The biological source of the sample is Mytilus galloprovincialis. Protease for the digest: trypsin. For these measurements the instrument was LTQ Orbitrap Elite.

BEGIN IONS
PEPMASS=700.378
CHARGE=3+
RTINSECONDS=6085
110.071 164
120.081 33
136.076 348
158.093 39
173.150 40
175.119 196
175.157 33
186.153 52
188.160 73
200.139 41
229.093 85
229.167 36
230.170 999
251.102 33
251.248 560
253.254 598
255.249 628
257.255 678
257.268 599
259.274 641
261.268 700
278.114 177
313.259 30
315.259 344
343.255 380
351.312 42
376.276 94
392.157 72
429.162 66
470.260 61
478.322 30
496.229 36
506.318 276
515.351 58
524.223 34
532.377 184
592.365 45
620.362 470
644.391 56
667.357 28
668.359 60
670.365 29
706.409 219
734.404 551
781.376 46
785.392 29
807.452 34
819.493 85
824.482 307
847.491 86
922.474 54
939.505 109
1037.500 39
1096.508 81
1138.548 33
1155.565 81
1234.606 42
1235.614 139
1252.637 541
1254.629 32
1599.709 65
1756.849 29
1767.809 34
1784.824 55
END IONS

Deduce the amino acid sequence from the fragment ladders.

Precursor m/z 700.378 at 3+ works out to 2098.112 Da neutral mass.

y series read C-terminus first; origin at water plus a proton (19.018):
y1 175.119: +156.101 = R
y2 532.377: +357.258 = K(+229.16)
y4 824.482: +292.105 = maybe E + Y; order not shown
y5 939.505: +115.023 = D
y 1252.637: +313.132 = an unresolved gap
Taking the last y ion from MH+ leaves 846.48 = an unresolved gap

b series, N-terminal residue first, counted from a proton (1.007):
b1 343.255: +342.248 = L/I with the terminal +229.16
b2 506.318: +163.063 = Y
b3 620.362: +114.044 = N
b4 734.404: +114.042 = N
b5 847.491: +113.087 = L/I

Result: (+229.16)-LYNNL{313.132}D{292.105}K(+229.16)R, incomplete where a mass is shown. Any L could be I.

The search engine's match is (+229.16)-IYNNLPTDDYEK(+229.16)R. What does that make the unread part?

The gap of 313.132 is PTD, calculated 313.127.
The gap of 292.105 is YE, calculated 292.106.
The whole peptide comes to 2098.110 Da, against 2098.112 measured.

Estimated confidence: high, 99%
Identified fragments:
175.119 y1
532.377 y2
824.482 y4
939.505 y5
470.260 y5(2+)
1252.637 y8
343.255 b1
506.318 b2
620.362 b3
734.404 b4
847.491 b5
158.093 y1-NH3
515.351 y2-NH3
644.391 y3-NH3
807.452 y4-NH3
1037.500 y6-NH3
1138.548 y7-NH3
1235.614 y8-NH3
315.259 a1
478.322 a2
592.365 a3
706.409 a4
819.493 a5
392.157 internal YNN
429.162 internal PTDD
136.076 immonium Y
230.170 intact tag